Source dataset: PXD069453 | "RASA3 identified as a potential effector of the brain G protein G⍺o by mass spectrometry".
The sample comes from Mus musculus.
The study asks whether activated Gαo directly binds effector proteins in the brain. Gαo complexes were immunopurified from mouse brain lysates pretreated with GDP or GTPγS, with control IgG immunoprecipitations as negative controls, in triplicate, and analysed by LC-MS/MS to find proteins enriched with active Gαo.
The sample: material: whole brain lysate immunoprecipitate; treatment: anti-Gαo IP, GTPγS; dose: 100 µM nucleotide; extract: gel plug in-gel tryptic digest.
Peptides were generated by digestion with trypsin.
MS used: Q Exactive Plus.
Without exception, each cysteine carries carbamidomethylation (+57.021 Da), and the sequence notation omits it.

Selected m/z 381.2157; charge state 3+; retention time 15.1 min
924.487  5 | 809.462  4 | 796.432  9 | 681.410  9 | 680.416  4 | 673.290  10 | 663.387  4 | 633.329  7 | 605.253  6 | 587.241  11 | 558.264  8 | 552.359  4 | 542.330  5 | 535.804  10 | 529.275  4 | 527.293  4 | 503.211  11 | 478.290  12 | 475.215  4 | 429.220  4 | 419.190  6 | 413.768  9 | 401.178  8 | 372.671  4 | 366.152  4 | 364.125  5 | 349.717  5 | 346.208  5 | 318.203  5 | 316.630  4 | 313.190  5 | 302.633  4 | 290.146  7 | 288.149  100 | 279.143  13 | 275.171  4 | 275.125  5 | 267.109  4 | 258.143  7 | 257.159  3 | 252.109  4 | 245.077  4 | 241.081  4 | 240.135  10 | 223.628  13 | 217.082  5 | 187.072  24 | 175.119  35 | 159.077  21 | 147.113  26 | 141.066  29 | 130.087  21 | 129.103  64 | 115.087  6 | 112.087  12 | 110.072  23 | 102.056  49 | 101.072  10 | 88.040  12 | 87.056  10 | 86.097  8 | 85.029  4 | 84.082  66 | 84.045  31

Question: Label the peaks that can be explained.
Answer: 84.05 is imm(E-H2O) | 84.08 is imm(K-NH3) | 88.04 is imm(D) | 101.07 is imm(Q) | 102.06 is imm(E) | 112.09 is imm(R-NH3) | 129.10 is y1-H2O | 130.09 is y1-NH3 | 147.11 is y1 | 159.08 is a2 | 187.07 is b2 | 257.16 is y2-H2O | 258.14 is y2-NH3 | 275.17 is y2 | 346.21 is y3 | 349.72 is y6++ | 413.77 is y7++ | 478.29 is y8++ | 527.29 is y9-NH3++ | 529.28 is internal DEKR | 535.80 is y9++ | 542.33 is y5 | 681.41 is y6-NH3 | 796.43 is b7

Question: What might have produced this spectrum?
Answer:
#1 ADEKRPVAQK (0.99)

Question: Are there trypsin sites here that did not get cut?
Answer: The enzyme failed to cut after K4, giving a count of 1.

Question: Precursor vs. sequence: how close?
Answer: The m/z calculates to 381.2157, so the error is +0.1 ppm.

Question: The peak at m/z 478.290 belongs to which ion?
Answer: You are looking at y8++ at m/z 478.290, which corresponds to the last 8 residues (EKRPVAQK), charge 2+.

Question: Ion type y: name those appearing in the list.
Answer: y1, y2, y3, y5, y6, y7, y8 and y9.